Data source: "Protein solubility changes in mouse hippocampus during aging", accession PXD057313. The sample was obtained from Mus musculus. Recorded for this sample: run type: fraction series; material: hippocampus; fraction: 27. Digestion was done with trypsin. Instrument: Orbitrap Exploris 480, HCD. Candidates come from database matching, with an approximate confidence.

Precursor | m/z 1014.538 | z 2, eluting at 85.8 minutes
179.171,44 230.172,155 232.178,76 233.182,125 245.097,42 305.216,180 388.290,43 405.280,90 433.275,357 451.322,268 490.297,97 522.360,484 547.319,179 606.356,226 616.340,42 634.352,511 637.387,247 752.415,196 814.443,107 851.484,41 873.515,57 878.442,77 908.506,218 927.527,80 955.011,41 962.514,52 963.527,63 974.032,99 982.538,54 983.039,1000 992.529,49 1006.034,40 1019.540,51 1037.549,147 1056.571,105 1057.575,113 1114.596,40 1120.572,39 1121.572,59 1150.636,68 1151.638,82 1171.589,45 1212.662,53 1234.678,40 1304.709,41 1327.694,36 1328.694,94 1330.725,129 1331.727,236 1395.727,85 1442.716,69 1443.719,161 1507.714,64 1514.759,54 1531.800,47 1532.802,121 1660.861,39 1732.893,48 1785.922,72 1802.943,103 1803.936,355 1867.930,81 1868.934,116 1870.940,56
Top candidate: (tmtpro)-QGGSPM(ox)IEGVDDAK(tmtpro)
Match confidence: 99%
Lower-ranked matches: none
PTMs: a TMTpro tag on the N-terminus, oxidation on M6 and a TMTpro tag on K14
Formula: C73[13C]14H144N18[15N]4O30S
Calculated mass: 2027.0491 Da
Explained intensity: 54%
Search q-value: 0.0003
Protein match: Unconventional myosin-Va (Myo5a, Q99104)
Location: 290-303
Species: Mus musculus
Peak identities: 451.322 -> y1, 522.360 -> y2, 637.387 -> y3, 752.415 -> y4, 851.484 -> y5, 908.506 -> y6, 1037.549 -> y7, 1150.636 -> y8, 433.275 -> b1, 490.297 -> b2, 547.319 -> b3, 634.352 -> b4, 878.442 -> b6, 1120.572 -> b8, 1019.540 -> y7-H2O, 1330.725 -> y10-CH4SO, 1531.800 -> y13-CH4SO, 616.340 -> b4-H2O, 814.443 -> b6-CH4SO, 927.527 -> b7-CH4SO, 1056.571 -> b8-CH4SO, 1212.662 -> b10-CH4SO, 1327.694 -> b11-CH4SO, 1442.716 -> b12-CH4SO, 405.280 -> a1, 606.356 -> a4, 982.538 -> prec-CH4SO(2+), 1006.034 -> prec-NH3(2+), 305.216 -> whole tag, 1057.575 -> b8-CH4SO iso1, 1151.638 -> y8 iso1